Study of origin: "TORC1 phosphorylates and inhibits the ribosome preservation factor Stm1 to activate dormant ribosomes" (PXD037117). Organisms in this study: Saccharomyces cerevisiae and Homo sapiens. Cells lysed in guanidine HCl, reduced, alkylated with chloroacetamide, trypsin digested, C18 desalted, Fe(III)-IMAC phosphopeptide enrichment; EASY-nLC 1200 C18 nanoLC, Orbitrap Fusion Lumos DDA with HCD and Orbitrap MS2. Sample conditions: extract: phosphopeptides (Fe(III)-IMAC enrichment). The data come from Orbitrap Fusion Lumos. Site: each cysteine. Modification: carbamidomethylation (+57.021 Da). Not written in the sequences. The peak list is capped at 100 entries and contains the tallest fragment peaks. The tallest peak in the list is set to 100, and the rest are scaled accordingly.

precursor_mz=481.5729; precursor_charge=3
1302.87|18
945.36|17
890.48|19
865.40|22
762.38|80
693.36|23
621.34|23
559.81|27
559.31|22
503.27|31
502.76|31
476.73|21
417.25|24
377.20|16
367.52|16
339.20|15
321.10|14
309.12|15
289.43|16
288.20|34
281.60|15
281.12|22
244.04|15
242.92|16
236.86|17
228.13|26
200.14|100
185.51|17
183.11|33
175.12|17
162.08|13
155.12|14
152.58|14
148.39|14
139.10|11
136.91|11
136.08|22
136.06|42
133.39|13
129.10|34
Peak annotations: y1 175.12, y2 288.20, y3 417.25, y5 693.36, b2 228.13, y6-H3PO4 762.38, y7-H3PO4 890.48, y8-H3PO4^2 502.76, y9-H3PO4^2 559.31, a2 200.14, y8-H3PO4^2 13C 503.27, y9-H3PO4^2 13C 559.81
Matches:
  NLINKS(ph)FEELR | 99%
Modifications: phosphorylation on S6
Theoretical neutral mass: 1441.6966 Da
Share of listed intensity explained: 46%
Backbone bonds with an ion: 5 of 10
Order taken from the database: N1-L2, I3-S6, F7-E8